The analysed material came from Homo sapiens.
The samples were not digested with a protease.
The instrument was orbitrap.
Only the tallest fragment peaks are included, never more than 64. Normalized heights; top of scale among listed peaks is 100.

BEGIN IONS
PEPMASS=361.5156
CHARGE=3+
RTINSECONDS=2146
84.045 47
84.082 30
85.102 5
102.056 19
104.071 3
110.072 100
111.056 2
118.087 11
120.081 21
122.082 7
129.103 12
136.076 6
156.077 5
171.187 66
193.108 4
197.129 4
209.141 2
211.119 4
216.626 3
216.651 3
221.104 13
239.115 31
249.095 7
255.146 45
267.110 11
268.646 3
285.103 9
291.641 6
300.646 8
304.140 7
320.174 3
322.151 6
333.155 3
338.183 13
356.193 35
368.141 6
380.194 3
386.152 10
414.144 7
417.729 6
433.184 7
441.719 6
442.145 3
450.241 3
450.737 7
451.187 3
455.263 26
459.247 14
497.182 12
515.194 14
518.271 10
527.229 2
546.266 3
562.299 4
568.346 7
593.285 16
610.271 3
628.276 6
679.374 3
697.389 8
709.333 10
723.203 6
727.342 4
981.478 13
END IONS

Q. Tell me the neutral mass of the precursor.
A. It is 1081.525 Da, since (m/z − 1.00728) × 3 gives that value.

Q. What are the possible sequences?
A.
#1 TM[Oxidation]HELVTHV [0.99]

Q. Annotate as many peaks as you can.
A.
E-18 immonium 84.045
E immonium 102.056
H immonium 110.072
y1 118.087
int. TH-28 211.119
int. TH-18 221.104
int. TH 239.115
b2 249.095
y2 255.146
int. HE 267.110
int. M[Oxidation]H 285.103
b3-64 322.151
y3-18 338.183
y3 356.193
b3-18 368.141
int. HEL 380.194
b3 386.152
int. M[Oxidation]HE 414.144
y7(2+) 417.729
y4 455.263
b4-18 497.182
b4 515.194
int. M[Oxidation]HEL 527.229
y5 568.346
b5-18 610.271
b5 628.276
y6-18 679.374
y6 697.389
b6-18 709.333
b6 727.342
y8 981.478

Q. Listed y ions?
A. y1, y2, y3, y4, y5, y6, y7 and y8.

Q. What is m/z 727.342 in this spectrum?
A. m/z: 727.342 | Ion: b6 | Description: the first 6 residues (TMHELV), charge 1+